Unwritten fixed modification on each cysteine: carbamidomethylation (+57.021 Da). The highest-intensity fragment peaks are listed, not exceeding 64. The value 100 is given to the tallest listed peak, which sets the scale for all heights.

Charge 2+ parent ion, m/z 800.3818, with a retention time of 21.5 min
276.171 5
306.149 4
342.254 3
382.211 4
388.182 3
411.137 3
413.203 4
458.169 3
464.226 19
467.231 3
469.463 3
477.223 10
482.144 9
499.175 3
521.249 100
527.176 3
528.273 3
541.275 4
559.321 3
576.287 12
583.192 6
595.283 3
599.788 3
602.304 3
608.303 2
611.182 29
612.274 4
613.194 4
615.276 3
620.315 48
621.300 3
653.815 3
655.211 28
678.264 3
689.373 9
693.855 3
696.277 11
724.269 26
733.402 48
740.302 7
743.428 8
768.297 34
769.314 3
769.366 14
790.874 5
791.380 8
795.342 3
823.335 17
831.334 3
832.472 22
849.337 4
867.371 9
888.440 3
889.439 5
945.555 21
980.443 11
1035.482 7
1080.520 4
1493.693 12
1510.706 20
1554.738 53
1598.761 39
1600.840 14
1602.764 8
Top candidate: TGDIDELVLVGGMTR with an aluminium ion in place of three protons (+23.958 Da); the site is not settled
Estimated probability: 90%
Not ruled out: none in contention
Protein match: Chaperone protein DnaK (dnaK, B2UKV6)
Location: 328-342
Matched peaks:
| m/z | ion |
|---|---|
| 276.171 | y2+ |
| 411.137 | b4+ |
| 464.226 | y4+ |
| 521.249 | y5+ |
| 602.304 | y6-H2O+ |
| 620.315 | y6+ |
| 655.211 | b6+ |
| 733.402 | y7+ |
| 740.302 | a7+ |
| 768.297 | b7+ |
| 791.380 | precursor-H2O++ |
| 832.472 | y8+ |
| 867.371 | b8+ |
| 945.555 | y9+ |
| 980.443 | b9+ |

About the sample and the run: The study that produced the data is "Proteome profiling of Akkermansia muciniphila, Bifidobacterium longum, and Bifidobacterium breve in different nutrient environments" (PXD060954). Species: Akkermansia muciniphila ATCC BAA-835. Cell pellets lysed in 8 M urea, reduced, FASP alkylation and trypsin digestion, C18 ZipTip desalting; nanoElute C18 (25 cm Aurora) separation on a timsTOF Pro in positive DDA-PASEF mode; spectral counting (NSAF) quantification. Proteins were subjected to digestion with trypsin. The instrument in this experiment was timsTOF Pro.